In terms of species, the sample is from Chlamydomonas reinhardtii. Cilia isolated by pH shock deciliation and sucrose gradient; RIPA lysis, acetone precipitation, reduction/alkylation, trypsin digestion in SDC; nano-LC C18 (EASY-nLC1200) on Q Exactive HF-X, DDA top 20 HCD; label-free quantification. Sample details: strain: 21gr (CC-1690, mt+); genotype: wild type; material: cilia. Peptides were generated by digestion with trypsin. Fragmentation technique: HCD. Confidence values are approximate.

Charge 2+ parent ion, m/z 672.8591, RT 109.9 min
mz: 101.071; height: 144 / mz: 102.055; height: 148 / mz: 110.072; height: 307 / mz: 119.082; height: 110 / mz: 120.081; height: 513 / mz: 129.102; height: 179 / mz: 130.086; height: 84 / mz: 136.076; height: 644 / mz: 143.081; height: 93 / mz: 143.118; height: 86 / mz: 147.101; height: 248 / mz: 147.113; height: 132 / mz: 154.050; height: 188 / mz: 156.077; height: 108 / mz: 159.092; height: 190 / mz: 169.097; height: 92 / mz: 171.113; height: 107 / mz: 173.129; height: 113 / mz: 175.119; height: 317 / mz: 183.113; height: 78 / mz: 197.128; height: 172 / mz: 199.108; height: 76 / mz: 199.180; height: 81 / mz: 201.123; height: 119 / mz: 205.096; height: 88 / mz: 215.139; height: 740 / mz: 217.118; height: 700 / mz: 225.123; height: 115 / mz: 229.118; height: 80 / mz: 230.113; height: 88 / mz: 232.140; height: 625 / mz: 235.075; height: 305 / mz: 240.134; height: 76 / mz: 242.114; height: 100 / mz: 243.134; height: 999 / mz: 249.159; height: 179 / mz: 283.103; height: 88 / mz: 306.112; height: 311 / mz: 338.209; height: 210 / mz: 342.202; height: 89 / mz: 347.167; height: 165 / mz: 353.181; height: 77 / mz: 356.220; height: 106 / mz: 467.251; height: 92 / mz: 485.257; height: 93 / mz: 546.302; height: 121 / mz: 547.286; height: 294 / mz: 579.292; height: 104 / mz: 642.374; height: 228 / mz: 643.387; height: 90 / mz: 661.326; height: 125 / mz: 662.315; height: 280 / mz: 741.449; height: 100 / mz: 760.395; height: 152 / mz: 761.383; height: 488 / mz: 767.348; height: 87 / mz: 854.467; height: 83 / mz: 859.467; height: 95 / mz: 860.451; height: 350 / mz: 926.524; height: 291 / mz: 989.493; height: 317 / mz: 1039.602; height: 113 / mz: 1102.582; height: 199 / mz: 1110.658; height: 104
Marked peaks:
- y1, 175.119
- y2, 232.140
- y3, 347.167
- y5, 547.286
- y6, 662.315
- y7, 761.383
- y8, 860.451
- y9, 989.493
- y10, 1102.582
- b2, 243.134
- b3, 356.220
- b4, 485.257
- b2-H2O, 225.123
- b3-H2O, 338.209
- b4-H2O, 467.251
- a1, 102.055
- a2, 215.139
- SL-CO internal, 173.129
- SL-H2O internal, 183.113
- SL internal, 201.123
- EV internal, 229.118
- LEV internal, 342.202
What it could be:
1. ELLEVVDSLN[Deamidated]GR, probability 90%
Mods: deamidation on N10; Measured neutral mass: 1343.704 Da; Residues whose order the peaks leave open: E1-L2, S8-L9